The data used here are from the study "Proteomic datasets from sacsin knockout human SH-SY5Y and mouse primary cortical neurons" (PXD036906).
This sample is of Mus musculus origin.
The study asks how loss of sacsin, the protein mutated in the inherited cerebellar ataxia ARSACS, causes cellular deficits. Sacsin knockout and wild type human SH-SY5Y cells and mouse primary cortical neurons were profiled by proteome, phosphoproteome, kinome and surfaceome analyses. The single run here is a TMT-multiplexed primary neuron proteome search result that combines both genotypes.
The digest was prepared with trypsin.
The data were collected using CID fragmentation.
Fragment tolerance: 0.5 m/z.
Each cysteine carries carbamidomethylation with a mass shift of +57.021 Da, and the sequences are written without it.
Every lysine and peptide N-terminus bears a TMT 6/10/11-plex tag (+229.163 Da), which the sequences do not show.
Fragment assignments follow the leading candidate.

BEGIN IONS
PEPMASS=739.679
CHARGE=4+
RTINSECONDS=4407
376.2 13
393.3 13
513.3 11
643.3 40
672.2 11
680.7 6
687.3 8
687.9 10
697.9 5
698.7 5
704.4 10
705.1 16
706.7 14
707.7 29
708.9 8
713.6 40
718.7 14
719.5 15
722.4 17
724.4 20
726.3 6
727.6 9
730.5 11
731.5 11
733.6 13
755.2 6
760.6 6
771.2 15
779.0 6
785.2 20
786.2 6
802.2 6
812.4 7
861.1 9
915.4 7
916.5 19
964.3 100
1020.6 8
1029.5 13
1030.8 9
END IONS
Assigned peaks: 376.2: y1 +K | 513.3: y2 +H | 915.4: y11(2+) | 964.3: y12(2+) +P | 643.3: y12(3+) | 1020.6: y13(2+) +L | 680.7: y13(3+) | 724.4: y14(3+) +M | 672.2: b5 | 785.2: b6 +L | 393.3: b6(2+) | 916.5: b7 +M | 1029.5: b8 +L | 786.2: b6 13C
Match: SANGLLMLPPKTEQYVELHK
Reliability: 90%
Chemical formula: C126[13C]12H226N29[15N]3O36S
Bond coverage: 7 of 19
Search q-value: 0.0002
Protein match: Gephyrin (Gphn, Q8BUV3)
Residues: 738-757
Taxon: Mus musculus